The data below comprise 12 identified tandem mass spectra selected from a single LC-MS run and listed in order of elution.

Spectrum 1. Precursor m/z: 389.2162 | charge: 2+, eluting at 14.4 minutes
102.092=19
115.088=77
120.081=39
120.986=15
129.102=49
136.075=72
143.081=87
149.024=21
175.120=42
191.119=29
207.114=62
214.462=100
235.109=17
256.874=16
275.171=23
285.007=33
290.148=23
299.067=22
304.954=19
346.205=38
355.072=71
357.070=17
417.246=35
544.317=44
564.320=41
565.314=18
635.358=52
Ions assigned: [(275.17, "y_3 +GAK"), (346.21, "y_4 +A"), (417.25, "y_5 +A"), (564.32, "y_6 +F"), (635.36, "y_7 +A"), (143.08, "b_2 +AA"), (129.10, "y_1-H2O"), (115.09, "a_2"), (290.15, "int AAF"), (120.08, "immonium F")]
Best match: AAAFAAGAK (high)
Modifications: none; Calculated mass: 776.4181 Da

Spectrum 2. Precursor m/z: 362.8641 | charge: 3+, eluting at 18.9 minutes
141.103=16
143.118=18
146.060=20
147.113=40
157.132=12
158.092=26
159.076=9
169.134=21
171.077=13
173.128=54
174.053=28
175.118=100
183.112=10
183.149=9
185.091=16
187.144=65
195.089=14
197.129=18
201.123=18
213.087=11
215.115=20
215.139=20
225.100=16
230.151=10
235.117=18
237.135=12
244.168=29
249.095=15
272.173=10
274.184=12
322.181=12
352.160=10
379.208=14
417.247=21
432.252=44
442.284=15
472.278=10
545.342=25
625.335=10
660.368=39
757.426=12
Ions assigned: [(147.11, "y_1 +K"), (432.25, "y_3 +RE"), (545.34, "y_4 +I"), (660.37, "y_5 +D"), (757.43, "y_6 +P"), (379.21, "y_6++"), (215.14, "b_2 +TL"), (197.13, "b_2-H2O"), (187.14, "a_2")]
Best match: TLDPDIREK (high)
Modifications: none; Calculated mass: 1085.5717 Da

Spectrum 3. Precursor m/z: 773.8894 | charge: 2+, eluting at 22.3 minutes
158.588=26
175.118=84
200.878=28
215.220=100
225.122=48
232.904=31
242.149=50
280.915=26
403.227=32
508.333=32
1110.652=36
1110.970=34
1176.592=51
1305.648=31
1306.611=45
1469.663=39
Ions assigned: [(175.12, "y_1 +R"), (403.23, "y_3 +ID"), (1176.59, "y_11"), (1305.65, "y_12 +E"), (242.15, "b_2 +IQ"), (225.12, "b_2-NH3")]
Best match: IQEGSGLSKEDIDR (fairly high)
Modifications: none; Calculated mass: 1545.7635 Da

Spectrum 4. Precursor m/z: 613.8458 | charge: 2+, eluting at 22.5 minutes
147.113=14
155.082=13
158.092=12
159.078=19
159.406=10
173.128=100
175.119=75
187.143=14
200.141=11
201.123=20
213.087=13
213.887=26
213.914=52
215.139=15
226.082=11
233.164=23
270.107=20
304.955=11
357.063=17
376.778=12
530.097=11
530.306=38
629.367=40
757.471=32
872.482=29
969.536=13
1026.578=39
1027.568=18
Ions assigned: [(175.12, "y_1 +R"), (530.31, "y_4 +NQL"), (629.37, "y_5 +V"), (757.47, "y_6 +K"), (872.48, "y_7 +D"), (969.54, "y_8 +P"), (1026.58, "y_9 +G"), (201.12, "b_2 +SI"), (158.09, "y_1-NH3"), (173.13, "a_2"), (155.08, "int GP"), (213.09, "int PD"), (270.11, "int GPD")]
Best match: SIGPDKVNQLR (high)
Modifications: none; Calculated mass: 1225.6779 Da

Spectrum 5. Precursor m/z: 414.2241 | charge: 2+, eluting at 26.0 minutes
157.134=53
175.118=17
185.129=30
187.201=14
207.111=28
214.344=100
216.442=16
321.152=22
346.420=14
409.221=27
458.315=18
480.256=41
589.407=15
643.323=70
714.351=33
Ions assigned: [(175.12, "y_1 +R"), (409.22, "y_3 +AY"), (480.26, "y_4 +A"), (643.32, "y_5 +Y"), (714.35, "y_6 +A"), (185.13, "b_2 +LA"), (321.15, "y_2-NH3"), (157.13, "a_2")]
Best match: LAYAAYR (high)
Modifications: none; Calculated mass: 826.4337 Da

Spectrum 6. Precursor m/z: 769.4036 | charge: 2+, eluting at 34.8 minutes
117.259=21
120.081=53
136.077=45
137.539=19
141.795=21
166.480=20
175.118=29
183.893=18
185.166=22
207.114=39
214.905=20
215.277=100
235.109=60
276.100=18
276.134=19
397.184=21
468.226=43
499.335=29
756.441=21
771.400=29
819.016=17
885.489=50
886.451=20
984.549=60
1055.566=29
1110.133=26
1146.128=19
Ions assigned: [(499.34, "y_4"), (756.44, "y_7 +AAD"), (885.49, "y_8 +E"), (984.55, "y_9 +V"), (235.11, "b_2 +YA"), (207.11, "a_2"), (120.08, "immonium F"), (136.08, "immonium Y")]
Best match: YAFTAVEAADRPVK (fairly high)
Modifications: none; Calculated mass: 1536.7936 Da

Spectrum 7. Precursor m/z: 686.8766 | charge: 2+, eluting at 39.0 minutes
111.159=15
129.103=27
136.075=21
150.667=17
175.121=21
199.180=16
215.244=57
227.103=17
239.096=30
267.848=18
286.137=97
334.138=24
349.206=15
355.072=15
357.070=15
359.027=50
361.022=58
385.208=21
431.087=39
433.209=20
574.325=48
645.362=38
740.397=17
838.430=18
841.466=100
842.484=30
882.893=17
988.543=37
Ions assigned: [(574.33, "y_5"), (645.36, "y_6 +A"), (841.47, "y_8 +PV"), (988.54, "y_9 +F"), (286.14, "b_3 +ADV"), (385.21, "b_4 +V"), (129.10, "y_1-H2O")]
Best match: ADVVFPVAPTTQK (fairly high)
Modifications: none; Calculated mass: 1371.7398 Da

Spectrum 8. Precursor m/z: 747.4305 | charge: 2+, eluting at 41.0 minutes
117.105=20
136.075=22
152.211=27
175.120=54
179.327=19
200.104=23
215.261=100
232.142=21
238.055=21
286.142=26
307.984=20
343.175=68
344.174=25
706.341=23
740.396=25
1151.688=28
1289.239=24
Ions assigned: [(175.12, "y_1 +R"), (232.14, "y_2 +G"), (1151.69, "y_11"), (343.18, "b_3 +RAD")]
Best match: RADQLGVPLAQIGR (fairly high)
Modifications: none; Calculated mass: 1492.8474 Da

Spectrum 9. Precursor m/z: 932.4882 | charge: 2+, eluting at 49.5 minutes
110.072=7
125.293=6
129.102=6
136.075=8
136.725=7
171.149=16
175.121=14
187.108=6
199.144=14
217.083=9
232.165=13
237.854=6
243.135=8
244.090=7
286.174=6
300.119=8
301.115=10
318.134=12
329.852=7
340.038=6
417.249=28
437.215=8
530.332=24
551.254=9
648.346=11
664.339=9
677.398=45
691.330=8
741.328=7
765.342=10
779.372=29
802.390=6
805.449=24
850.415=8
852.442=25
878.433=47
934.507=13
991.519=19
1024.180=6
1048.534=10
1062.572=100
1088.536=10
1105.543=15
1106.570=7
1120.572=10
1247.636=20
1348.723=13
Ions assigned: [(175.12, "y_1 +R"), (648.35, "y_6"), (852.44, "y_8 +GF"), (1062.57, "y_10 +PI"), (1247.64, "y_12 +GQ"), (1348.72, "y_13 +T"), (199.14, "b_2 +VV"), (286.17, "b_3 +S"), (802.39, "b_8"), (171.15, "a_2")]
Best match: VVSETTGQPIGFGMSVVR (fairly high)
Modifications: none; Calculated mass: 1862.9560 Da

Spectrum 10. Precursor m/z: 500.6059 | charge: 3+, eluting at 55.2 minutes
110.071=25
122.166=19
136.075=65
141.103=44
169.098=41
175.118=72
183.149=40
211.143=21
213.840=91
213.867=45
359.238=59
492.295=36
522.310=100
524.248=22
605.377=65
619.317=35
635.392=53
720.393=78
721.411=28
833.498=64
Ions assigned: [(175.12, "y_1 +R"), (359.24, "y_3 +AL"), (522.31, "y_4 +Y"), (635.39, "y_5 +L"), (524.25, "b_5"), (619.32, "b_6-H2O"), (183.15, "int LP-CO"), (211.14, "int LP"), (110.07, "immonium H"), (136.08, "immonium Y")]
Best match: EGVHTLPMLYALR (fairly high)
Modifications: none; Calculated mass: 1498.7966 Da

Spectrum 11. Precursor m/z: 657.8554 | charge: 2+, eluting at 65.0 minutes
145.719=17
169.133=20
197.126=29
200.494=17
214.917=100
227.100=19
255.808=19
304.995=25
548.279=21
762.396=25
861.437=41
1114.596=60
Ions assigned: [(548.28, "y_4"), (861.44, "y_7 +VDV"), (1114.60, "y_10 +GPV")]
Best match: VTGPVVDVEFPR (fairly high)
Modifications: none; Calculated mass: 1313.6980 Da

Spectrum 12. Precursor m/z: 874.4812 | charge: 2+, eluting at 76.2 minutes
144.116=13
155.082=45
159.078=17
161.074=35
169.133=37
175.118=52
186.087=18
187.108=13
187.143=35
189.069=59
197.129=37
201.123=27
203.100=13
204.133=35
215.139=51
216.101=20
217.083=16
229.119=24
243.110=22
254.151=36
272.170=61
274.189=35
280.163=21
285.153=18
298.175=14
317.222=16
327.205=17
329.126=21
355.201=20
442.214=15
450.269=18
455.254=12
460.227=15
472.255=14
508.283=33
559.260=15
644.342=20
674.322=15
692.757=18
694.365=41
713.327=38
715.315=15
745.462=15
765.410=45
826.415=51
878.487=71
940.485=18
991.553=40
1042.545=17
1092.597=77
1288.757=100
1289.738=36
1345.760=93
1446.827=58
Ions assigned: [(175.12, "y_1 +R"), (274.19, "y_2 +V"), (508.28, "y_4 +SF"), (694.37, "y_5 +W"), (765.41, "y_6 +A"), (878.49, "y_7 +L"), (991.55, "y_8 +I"), (1288.76, "y_11 +PVT"), (1345.76, "y_12 +G"), (1446.83, "y_13 +T"), (189.07, "b_2 +GM"), (460.23, "b_5 +LTG"), (442.21, "b_5-H2O"), (161.07, "a_2"), (155.08, "int GP"), (159.08, "int TG"), (169.13, "int PV-CO"), (187.14, "int LT-CO"), (197.13, "int PV"), (201.12, "int VT"), (215.14, "int LT"), (254.15, "int GPV"), (280.16, "int PVT-H2O"), (298.18, "int PVT")]
Best match: GMLTGPVTILAWSFVR (high)
Modifications: none; Calculated mass: 1746.9491 Da

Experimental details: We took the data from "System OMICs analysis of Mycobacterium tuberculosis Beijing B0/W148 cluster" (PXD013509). The sample was taken from Mycobacterium tuberculosis. Cells grown statically in Middlebrook 7H9 with OADC, bead-beating lysis, SDS/DTT, 1D SDS-PAGE, in-gel trypsin digestion (fractionated or total load), C18 cleanup; nano-LC C18 with Q Exactive HF, data-dependent top-25 HCD. The sample: material: cells; medium: Middlebrook 7H9 with OADC; extract: whole-cell lysate, in-gel trypsin digest. Peptides were generated by digestion with trypsin.